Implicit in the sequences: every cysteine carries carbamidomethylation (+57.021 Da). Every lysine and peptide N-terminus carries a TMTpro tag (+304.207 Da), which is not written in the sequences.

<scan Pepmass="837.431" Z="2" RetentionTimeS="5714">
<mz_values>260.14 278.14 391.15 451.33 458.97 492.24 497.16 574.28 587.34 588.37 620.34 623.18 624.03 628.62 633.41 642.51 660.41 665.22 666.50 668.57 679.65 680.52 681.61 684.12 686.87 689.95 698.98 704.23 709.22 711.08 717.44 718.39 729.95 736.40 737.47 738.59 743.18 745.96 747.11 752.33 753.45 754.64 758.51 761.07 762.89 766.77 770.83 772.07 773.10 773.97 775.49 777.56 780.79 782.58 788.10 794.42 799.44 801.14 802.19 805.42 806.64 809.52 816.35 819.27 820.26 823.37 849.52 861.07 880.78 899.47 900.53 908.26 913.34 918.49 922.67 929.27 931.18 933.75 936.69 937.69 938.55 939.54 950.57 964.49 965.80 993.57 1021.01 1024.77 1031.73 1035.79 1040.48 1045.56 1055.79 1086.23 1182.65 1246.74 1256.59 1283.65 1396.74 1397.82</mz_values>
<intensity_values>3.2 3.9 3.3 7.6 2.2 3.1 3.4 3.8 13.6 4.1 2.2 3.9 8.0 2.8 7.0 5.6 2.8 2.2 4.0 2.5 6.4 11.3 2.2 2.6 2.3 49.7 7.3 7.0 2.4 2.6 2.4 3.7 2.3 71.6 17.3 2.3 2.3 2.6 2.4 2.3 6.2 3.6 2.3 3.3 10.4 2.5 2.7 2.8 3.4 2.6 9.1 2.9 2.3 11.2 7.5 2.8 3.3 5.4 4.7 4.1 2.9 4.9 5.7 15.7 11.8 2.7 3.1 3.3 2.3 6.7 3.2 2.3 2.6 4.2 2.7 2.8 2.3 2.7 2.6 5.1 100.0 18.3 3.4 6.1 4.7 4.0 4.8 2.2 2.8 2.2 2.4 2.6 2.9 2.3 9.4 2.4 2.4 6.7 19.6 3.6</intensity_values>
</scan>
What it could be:
- LGDNAYPFTLQM - 99%
PTMs: only the fixed ones
Chemical formula: C70[13C]7H117N15[15N]2O22S
Intensity explained: 42%
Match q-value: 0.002
Taxon: Homo sapiens
Measured neutral mass: 1672.847 Da
Order not fixed by the main ion series: G2-A5, P7-F8, Q11-M12
Fragment annotation:
- 278.14: y2+
- 391.15: y3+
- 492.24: y4+
- 736.40: y6+
- 899.47: y7+
- 1256.59: y11+
- 775.49: b5+
- 938.55: b6+
- 1182.65: b8+
- 1283.65: b9+
- 1396.74: b10+
- 260.14: y2-H2O+
- 718.39: y6-H2O+
- 758.51: b5-NH3+
- 737.47: y6+ iso1
- 900.53: y7+ iso1
- 939.54: b6+ iso1
- 1397.82: b10+ iso1

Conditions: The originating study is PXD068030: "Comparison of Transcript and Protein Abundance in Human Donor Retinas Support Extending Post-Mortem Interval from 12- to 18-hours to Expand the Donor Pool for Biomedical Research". The sample originates from Homo sapiens. The enzyme used for digestion was trypsin. Spectra were acquired by CID fragmentation; the instrument was Orbitrap Eclipse. MS2 resolution: low (0.5 m/z tolerance).